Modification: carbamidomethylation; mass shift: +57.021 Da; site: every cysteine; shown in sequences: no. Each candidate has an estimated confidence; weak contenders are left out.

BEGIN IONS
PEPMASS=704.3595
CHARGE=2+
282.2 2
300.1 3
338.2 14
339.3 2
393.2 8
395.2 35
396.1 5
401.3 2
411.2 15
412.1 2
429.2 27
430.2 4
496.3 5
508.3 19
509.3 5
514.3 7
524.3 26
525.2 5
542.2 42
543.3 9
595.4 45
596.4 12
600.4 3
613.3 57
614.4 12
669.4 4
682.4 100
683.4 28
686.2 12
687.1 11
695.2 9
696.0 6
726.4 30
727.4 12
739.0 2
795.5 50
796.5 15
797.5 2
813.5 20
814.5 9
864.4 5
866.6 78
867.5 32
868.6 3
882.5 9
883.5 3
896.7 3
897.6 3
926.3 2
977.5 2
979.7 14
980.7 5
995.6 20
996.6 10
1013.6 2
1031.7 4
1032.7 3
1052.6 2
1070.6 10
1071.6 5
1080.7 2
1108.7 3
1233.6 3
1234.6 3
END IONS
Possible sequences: {"[+26.0157]-EGSEIAISSLGYR": 0.90}
Modified residues: an acetaldehyde adduct on the N-terminus | Theoretical neutral mass: 1406.7042 Da | Source protein: SWI/SNF complex subunit SWI3 (SWI3, P32591) | Measured neutral mass: 1406.704 Da | Residues the ladder does not order: E1-S3
Fragment matches:
282.2  b3-18
300.1  b3
338.2  y2
395.2  y3
396.1  y3 isotope
411.2  b4-18
429.2  b4
430.2  b4 isotope
508.3  y4
509.3  y4 isotope
514.3  a5
524.3  b5-18
542.2  b5
543.3  b5 isotope
595.4  y5
596.4  y5 isotope
613.3  b6
614.4  b6 isotope
682.4  y6
683.4  y6 isotope
695.2  parent-18^2+
726.4  b7
727.4  b7 isotope
795.5  y7
796.5  y7 isotope
813.5  b8
814.5  b8 isotope
866.6  y8
867.5  y8 isotope
882.5  b9-18
979.7  y9
980.7  y9 isotope
995.6  b10-18
996.6  b10-18 isotope
1013.6  b10
1052.6  b11-18
1070.6  b11
1071.6  b11 isotope
1108.7  y10
1233.6  b12

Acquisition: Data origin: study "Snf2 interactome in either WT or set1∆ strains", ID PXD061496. Sample source (organism): Saccharomyces cerevisiae. The study asks whether the histone H3K4 methyltransferase complex SET1C/COMPASS interacts with and methylates the SWI/SNF remodeler subunit Snf2 in vivo. GFP-tagged Snf2 was affinity-purified with GFP nanobodies from wild-type and set1 deletion yeast strains (three biological replicates each, plus untagged controls), and co-purifying proteins and modifications were identified by LC-MS/MS. Digestion enzyme: trypsin. Mass spectrometer: Orbitrap Fusion. Fragments were measured at unit resolution, so match them within 0.5 m/z.